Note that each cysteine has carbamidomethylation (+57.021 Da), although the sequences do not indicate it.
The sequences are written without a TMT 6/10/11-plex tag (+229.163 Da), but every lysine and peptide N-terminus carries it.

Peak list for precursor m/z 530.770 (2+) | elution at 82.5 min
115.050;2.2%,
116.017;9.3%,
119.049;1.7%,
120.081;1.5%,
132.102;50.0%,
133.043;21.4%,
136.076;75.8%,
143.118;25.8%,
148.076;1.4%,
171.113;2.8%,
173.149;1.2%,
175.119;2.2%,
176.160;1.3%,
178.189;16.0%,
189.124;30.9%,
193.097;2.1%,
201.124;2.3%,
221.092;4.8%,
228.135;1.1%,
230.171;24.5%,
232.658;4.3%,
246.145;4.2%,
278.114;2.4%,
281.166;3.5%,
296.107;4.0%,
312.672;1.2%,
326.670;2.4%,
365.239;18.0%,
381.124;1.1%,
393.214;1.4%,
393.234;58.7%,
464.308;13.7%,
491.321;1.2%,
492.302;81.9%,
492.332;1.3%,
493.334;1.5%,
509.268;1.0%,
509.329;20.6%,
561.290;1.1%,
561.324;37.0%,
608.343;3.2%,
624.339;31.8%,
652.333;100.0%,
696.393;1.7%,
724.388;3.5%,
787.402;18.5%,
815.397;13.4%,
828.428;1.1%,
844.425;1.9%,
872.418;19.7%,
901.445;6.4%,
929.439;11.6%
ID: YVCYGGL, firm
PTMs: only the fixed ones
Formula: C46[13C]4H74N9[15N]O13S
Matched intensity: 80%
Bond coverage: 6 of 6
Source protein: Succinate-semialdehyde dehydrogenase, mitochondrial (ALDH5A1, P51649)
Location: 529-535
Taxon: Homo sapiens
Measured neutral mass: 1059.525 Da
Explained peaks: 652.333 b_3, 492.302 b_2, 136.076 imm Y, 393.234 b_1, 132.102 y_1, 624.339 a_3, 189.124 y_2, 230.171 tag ion, 133.043 imm C(cam), 872.418 b_5, 787.402 a_4, 365.239 a_1, 464.308 a_2, 815.397 b_4, 929.439 b_6, 901.445 a_6, 221.092 internal-YG, 246.145 y_3, 171.113 y_2-H2O, 278.114 internal-YGG, 115.050 internal-GG, 193.097 internal-YG-CO, 844.425 a_5, 381.124 internal-CYG, 228.135 y_3-H2O

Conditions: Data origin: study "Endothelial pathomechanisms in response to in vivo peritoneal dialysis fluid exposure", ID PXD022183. Source organism: Homo sapiens. The digest was prepared with trypsin. Peptides were fragmented with HCD and the spectra were recorded on Q Exactive.